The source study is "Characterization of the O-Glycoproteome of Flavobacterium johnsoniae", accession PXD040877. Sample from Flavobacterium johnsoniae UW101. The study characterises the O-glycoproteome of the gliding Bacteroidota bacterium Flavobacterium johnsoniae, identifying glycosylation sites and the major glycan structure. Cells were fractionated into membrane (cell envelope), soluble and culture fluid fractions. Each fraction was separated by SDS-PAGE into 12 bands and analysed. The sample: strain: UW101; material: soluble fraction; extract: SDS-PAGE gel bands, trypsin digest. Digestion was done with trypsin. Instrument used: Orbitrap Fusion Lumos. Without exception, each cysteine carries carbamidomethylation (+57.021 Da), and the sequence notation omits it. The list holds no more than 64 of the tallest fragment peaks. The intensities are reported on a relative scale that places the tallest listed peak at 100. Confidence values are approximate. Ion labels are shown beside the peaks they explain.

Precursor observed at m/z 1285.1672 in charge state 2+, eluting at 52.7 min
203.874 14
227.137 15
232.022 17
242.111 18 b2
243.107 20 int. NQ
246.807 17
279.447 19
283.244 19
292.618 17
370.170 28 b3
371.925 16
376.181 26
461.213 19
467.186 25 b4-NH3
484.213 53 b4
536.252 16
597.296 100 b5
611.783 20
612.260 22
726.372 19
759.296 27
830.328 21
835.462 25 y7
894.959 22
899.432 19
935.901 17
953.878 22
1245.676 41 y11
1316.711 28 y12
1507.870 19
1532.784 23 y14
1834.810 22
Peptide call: (+26.02)-TNQNIVLDLTDAPLEASFVNQIK (0.40) or something unlisted (0.60)
Measured neutral mass: 2568.320 Da